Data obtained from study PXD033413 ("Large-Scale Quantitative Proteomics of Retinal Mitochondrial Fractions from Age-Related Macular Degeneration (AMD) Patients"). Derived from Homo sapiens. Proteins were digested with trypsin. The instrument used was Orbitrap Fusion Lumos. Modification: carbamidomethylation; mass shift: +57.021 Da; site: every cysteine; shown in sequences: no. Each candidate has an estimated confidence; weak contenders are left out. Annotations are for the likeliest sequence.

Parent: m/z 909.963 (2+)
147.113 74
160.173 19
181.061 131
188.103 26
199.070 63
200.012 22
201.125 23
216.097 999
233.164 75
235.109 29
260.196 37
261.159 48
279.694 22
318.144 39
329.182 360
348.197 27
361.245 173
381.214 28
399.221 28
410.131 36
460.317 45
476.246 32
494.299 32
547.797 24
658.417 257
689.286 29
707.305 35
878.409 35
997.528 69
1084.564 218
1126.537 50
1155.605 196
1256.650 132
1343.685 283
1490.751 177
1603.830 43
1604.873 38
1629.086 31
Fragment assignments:
147.11  y1 +K
260.20  y2 +I
361.25  y3 +T
460.32  y4 +V
658.42  y6 +PT
997.53  y9 +D(-h2o)NQ
1084.56  y10 +S
1155.61  y11 +A
1256.65  y12 +T
1343.69  y13 +S
1490.75  y14 +F
1603.83  y15 +I
216.10  b2 +SQ
329.18  b3 +I
476.25  b4 +F
199.07  b2-NH3
188.10  a2
201.13  internal TV
233.16  internal IF-CO
235.11  internal FS
261.16  internal IF
399.22  internal PTVT
Putative IDs: {"SQIFSTASD(-h2o)NQPTVTIK": "85%"}
Mods: dehydration on D9
Calculated mass: 1817.9159 Da
Cleavages seen: 12 of 16
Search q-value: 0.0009
Protein: Endoplasmic reticulum chaperone BiP (HSPA5, P11021)
Protein's organism: Homo sapiens
Neutral mass: 1817.911 Da
Order not fixed by the main ion series: S1-Q2, D9-Q11, P12-T13